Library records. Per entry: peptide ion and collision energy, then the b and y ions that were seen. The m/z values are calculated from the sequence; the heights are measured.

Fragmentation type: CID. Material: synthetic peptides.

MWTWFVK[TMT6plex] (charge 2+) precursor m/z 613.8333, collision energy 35
318.13 28 b2
376.28 100 y1
404.75 2 y4++
419.17 24 b3
455.27 8 y5++
475.34 78 y2
548.31 10 y6++
622.41 76 y3
752.32 29 b5
808.49 45 y4
851.39 43 b6
909.54 63 y5

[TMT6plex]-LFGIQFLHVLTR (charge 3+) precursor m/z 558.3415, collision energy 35
175.12 3 y1
276.17 5 y2
313.19 33 y5++
343.25 3 b1
369.73 7 y6++
389.25 33 y3
443.27 9 y7++
488.32 55 y4
490.32 6 b2
507.30 5 y8++
547.34 35 b3
593.35 41 b8++
625.38 100 y5
642.89 25 b9++
660.43 35 b4
665.89 5 y11++
699.43 11 b10++
738.46 26 y6
749.95 4 b11++
788.49 54 b5
885.53 23 y7
935.56 28 b6
1013.59 3 y8
1048.64 22 b7

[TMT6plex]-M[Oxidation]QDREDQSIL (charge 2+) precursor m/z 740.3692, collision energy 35
245.19 2 y2
377.21 5 b1
430.73 15 y7++
453.22 5 b5++
460.28 12 y4
505.26 4 b2
510.73 82 b6++
575.30 25 y5
618.28 44 b8++
620.29 51 b3
674.82 71 b9++
776.39 2 b4
860.45 100 y7
905.43 4 b5
975.47 6 y8
1020.46 31 b6
1103.53 11 y9
1148.52 4 b7
1235.55 4 b8